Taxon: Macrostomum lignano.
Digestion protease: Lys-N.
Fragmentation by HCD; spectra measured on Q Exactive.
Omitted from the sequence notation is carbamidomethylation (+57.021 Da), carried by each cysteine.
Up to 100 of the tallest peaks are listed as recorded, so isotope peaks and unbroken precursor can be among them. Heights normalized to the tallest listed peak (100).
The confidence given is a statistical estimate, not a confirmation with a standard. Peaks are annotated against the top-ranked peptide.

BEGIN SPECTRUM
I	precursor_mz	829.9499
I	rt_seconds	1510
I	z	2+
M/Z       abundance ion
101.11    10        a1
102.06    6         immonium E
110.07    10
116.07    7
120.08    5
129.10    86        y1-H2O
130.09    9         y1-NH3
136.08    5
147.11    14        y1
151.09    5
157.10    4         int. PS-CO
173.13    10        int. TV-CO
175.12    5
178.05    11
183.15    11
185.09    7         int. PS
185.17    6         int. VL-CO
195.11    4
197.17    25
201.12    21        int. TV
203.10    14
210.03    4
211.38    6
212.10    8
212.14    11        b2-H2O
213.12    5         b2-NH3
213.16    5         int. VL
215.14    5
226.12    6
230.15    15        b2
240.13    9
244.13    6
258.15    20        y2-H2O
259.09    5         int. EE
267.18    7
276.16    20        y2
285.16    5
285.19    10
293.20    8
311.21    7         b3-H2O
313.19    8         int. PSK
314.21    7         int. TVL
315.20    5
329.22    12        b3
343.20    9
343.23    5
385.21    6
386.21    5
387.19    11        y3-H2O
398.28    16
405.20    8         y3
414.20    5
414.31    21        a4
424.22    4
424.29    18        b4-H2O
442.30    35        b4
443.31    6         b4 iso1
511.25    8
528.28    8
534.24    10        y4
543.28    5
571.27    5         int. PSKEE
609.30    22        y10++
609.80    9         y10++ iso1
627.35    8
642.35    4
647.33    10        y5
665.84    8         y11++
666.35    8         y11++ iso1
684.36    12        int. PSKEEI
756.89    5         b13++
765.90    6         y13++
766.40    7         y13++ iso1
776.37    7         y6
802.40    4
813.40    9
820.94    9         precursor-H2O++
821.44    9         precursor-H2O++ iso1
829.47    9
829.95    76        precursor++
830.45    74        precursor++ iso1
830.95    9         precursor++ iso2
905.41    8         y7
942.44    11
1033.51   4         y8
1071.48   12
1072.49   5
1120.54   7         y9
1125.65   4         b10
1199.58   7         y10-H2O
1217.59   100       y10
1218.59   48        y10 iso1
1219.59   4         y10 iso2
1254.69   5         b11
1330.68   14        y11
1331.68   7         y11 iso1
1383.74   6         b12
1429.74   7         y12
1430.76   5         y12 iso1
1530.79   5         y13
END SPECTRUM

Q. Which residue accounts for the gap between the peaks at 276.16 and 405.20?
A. The difference is 129.04, which corresponds to glutamate (E), residue mass 129.04.

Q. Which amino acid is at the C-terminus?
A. K = lysine.

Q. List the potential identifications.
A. KTVLPSKEEIEEEK (prob. 99%)

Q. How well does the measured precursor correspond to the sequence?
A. Error in ppm: +4.7 (calculated m/z 829.9460).

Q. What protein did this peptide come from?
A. Thymosin beta (BOX15_Mlig016979g1, A0A267DFY6), residues 67 to 80.

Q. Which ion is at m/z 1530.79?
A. m/z 1530.79 is identified as y13, representing the last 13 residues (TVLPSKEEIEEEK), charge 1+.

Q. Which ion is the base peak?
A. At m/z 1217.59 the ion is y10, which denotes the last 10 residues (PSKEEIEEEK), charge 1+.